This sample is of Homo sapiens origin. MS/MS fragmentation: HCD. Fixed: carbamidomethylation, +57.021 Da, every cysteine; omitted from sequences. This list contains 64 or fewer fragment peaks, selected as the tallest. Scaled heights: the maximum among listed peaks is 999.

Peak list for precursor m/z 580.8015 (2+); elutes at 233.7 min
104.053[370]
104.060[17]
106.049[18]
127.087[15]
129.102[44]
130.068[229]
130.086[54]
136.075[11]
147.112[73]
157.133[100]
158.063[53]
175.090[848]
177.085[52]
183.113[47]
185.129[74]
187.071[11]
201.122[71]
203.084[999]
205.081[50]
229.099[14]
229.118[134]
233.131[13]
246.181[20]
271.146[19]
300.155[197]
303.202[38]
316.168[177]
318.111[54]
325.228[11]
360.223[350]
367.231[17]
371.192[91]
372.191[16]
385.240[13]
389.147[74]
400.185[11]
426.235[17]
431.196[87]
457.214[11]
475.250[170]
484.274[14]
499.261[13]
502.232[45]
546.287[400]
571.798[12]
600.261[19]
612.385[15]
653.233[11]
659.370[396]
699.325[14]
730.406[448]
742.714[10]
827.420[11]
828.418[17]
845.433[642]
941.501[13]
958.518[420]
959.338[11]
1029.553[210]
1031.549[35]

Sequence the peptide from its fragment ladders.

Taking the precursor at m/z 580.8015 with its charge of 2+, we get a neutral mass of 1159.588 Da.

y series from the C-terminal end, starting value H2O + H+ (19.018):
y1 147.112: +128.094 = K
y2 246.181: +99.069 = V
y3 303.202: +57.021 = G
y4 360.223: +57.021 = G
y5 475.250: +115.027 = D
y6 546.287: +71.037 = A
y7 659.370: +113.083 = L/I
y8 730.406: +71.036 = A
y9 845.433: +115.027 = D
y10 958.518: +113.085 = L/I
y11 1029.553: +71.035 = A
How far from the last y ion to MH+? 131.04 = M

b series from the N-terminal end, starting value H+ (1.007):
b2 203.084: +202.077 = a gap that fits A + M, or D + S, or T + T (order open)
b3 316.168: +113.084 = L/I
b4 431.196: +115.028 = D
b5 502.232: +71.036 = A

The peptide MALDALADGGVK is the match, with a theoretical mass of 1159.591 Da. These steps cannot tell L from I.

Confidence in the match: 0.99
What each peak is: 203.084 -> b2; 175.090 -> a2; 845.433 -> y9; 730.406 -> y8; 958.518 -> y10; 546.287 -> y6; 659.370 -> y7; 104.053 -> imm(M); 360.223 -> y4; 1029.553 -> y11; 300.155 -> internal ALD; 316.168 -> b3; 475.250 -> y5; 229.118 -> internal LD; 157.133 -> internal AL-CO; 371.192 -> internal ALDA; 431.196 -> b4; 185.129 -> internal AL; 147.112 -> y1; 201.122 -> internal LD-CO; 130.086 -> y1-NH3; 502.232 -> b5; 129.102 -> y1-H2O; 303.202 -> y3; 246.181 -> y2; 571.798 -> prec-H2O++; 187.071 -> internal DA; 827.420 -> y9-H2O